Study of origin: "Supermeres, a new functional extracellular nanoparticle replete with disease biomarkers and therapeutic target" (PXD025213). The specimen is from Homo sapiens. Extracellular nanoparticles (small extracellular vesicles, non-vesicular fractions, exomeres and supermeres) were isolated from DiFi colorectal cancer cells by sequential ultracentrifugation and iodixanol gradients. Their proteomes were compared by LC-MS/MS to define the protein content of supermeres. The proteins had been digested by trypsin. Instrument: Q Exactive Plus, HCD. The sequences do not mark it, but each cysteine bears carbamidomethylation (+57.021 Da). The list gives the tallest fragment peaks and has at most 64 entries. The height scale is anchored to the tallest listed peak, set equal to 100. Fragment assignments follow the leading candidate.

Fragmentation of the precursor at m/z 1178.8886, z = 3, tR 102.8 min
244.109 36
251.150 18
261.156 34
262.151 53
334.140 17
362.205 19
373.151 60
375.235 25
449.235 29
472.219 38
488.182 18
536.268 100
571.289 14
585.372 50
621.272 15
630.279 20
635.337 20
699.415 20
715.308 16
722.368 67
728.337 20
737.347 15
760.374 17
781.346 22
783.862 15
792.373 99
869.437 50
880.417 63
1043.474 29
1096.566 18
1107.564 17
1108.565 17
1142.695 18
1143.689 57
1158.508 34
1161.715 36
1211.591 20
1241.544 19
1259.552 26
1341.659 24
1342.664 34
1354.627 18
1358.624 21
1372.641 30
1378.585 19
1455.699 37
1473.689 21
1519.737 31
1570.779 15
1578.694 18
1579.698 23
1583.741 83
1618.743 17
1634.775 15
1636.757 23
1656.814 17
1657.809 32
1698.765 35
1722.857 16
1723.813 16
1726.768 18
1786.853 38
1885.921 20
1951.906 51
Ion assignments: y3 +GGK 261.156 | y4 +T 362.205 | y5 +S 449.235 | y6 +S 536.268 | y7 +V 635.337 | y8 +S 722.368 | y9 +F 869.437 | y11 +NL 1096.566 | y12 +D 1211.591 | y13 +M[Oxidation] 1358.624 | y15 +PQ 1583.741 | y15²⁺ 792.373 | y16 +D 1698.765 | b2 +IH 251.150 | b7 781.346 | b8 +V 880.417 | b9 +Y 1043.474 | b10 +D 1158.508 | b11 +T 1259.552 | b11²⁺ 630.279 | b12 +L 1372.641 | b13 +T 1473.689 | b13²⁺ 737.347 | b14 +Y 1636.757 | b17 +SLD 1951.906 | y15-CH4SO 1519.737 | y15-CH4SO²⁺ 760.374 | y15-NH3²⁺ 783.862 | y16-CH4SO 1634.775 | b11-H2O 1241.544 | b11-H2O²⁺ 621.272 | b12-H2O 1354.627 | b13-H2O²⁺ 728.337 | b14-H2O 1618.743 | b28-NH3²⁺ 1578.694 | internal PQM[Oxidation] 373.151 | internal DPQM[Oxidation] 488.182 | internal PQM[Oxidation]DNL 715.308
Suggested sequence: IHATDQDVYDTLTYSLDPQM[Oxidation]DNLFSVSSTGGK (confident)
Calculated monoisotopic mass: 3533.6144 Da | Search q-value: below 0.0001 | Protein: Protocadherin Fat 1 (FAT1, Q14517) | Position in protein: 3567-3598 | Taxon: Homo sapiens | Measured neutral mass: 3533.644 Da | Order not shown by the fragments: I1-H2, A3-D7, S15-L16, P18-Q19, N22-L23, G30-K32